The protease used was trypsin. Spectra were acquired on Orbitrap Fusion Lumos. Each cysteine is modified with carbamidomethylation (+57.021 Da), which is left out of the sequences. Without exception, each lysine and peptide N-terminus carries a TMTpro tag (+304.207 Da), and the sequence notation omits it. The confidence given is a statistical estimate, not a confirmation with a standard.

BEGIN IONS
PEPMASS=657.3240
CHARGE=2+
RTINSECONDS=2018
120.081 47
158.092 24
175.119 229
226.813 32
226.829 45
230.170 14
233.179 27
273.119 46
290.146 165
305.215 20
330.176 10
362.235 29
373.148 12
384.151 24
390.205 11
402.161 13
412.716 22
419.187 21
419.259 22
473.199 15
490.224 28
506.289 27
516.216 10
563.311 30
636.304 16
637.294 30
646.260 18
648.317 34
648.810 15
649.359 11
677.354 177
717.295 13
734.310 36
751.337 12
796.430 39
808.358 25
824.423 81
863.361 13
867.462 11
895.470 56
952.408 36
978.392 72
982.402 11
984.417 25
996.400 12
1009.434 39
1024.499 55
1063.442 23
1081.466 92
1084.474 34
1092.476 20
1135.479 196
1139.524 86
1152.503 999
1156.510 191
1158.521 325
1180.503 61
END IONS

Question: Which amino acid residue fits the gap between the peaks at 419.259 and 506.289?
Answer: gap=87.030; residue=serine (S); residue mass=87.032

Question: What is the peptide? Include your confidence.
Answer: GGSGNFAEDR
Probability correct: 99%

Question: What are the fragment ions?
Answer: 175.119 (y1), 290.146 (y2), 419.187 (y3), 490.224 (y4), 637.294 (y5), 751.337 (y6), 808.358 (y7), 952.408 (y9), 362.235 (b1), 419.259 (b2), 506.289 (b3), 563.311 (b4), 677.354 (b5), 824.423 (b6), 1024.499 (b8), 1139.524 (b9), 158.092 (y1-NH3), 273.119 (y2-NH3), 402.161 (y3-NH3), 473.199 (y4-NH3), 734.310 (y6-NH3), 649.359 (a5), 796.430 (a6), 648.317 (parent-H2O++), 648.810 (parent-NH3++), 120.081 (imm F), 305.215 (whole tag)

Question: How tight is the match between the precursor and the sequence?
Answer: Calculated m/z 657.3239 implies an error of +0.2 ppm.